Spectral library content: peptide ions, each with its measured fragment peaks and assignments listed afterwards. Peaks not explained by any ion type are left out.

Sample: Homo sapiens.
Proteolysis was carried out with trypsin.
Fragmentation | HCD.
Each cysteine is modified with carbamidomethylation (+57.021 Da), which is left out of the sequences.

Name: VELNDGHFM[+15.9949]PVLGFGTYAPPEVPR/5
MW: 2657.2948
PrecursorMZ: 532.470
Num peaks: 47
102.056 8 immonium E
110.072 3 immonium H
120.082 87 immonium F
131.082 4 int GT-CO
136.077 99 immonium Y
143.119 7 int LG-CO
158.093 4 y1-NH3
159.077 4 int GT
169.135 33 int PV-CO
171.114 5 int LG
175.120 14 y1
177.102 11 int GF-CO
185.166 16 int VL-CO
195.114 3 int PP
197.130 8 int PV
201.124 45 a2
205.098 8 int GF
207.115 4 int YA-CO
213.161 8 int VL
227.104 7 int PE
229.120 47 b2
235.109 4 int YA
255.147 12 y2-NH3
262.120 3 int GFG
272.173 19 y2
299.173 28 y5^2
304.130 10 int GTY-H2O
322.141 3 int GTY
324.158 6 int PPE
326.172 3 int PEV
347.700 100 y6^2
357.179 6 int ELN
371.242 23 y3
456.715 5 b8^2
482.275 3 y4-H2O
500.288 9 y4
530.233 20 b9^2
578.762 4 b10^2
597.340 87 y5
628.293 10 b6
684.842 3 b12^2
694.393 74 y6
713.349 9 b13^2
765.434 15 y7
895.400 4 b8-NH3
928.499 6 y8
1059.461 14 b9
ID confidence: 99%